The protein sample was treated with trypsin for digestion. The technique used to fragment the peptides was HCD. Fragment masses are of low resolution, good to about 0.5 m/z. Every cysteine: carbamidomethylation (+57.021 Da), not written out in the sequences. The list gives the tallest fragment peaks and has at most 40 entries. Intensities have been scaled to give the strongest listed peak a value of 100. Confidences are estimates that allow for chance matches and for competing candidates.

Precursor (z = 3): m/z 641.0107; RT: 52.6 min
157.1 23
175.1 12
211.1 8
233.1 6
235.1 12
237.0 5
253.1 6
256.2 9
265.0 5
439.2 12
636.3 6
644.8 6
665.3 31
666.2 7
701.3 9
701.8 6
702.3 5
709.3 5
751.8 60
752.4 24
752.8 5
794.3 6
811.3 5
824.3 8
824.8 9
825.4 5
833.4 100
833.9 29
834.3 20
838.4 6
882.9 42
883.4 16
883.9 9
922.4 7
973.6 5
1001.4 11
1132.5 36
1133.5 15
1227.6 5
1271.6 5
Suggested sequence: GVVYTIRPLQEPETYR (very strong, 99%)
PTMs: none
Molecular formula: C87H137N23O26
Cleavages seen: 11 of 15
Precursor neutral mass: 1920.010 Da
Assignments: y13++ 833.4, y12++ 751.8, y14++ 882.9, y9 1132.5, y5 665.3, b2 157.1, y9 isotope 1133.5, y3 439.2, y1 175.1, b3 256.2, y11++ 701.3, y13-H2O++ 824.3, y7 922.4, y5 isotope 666.2, y10++ 644.8, y6 794.3, y10-NH3 1271.6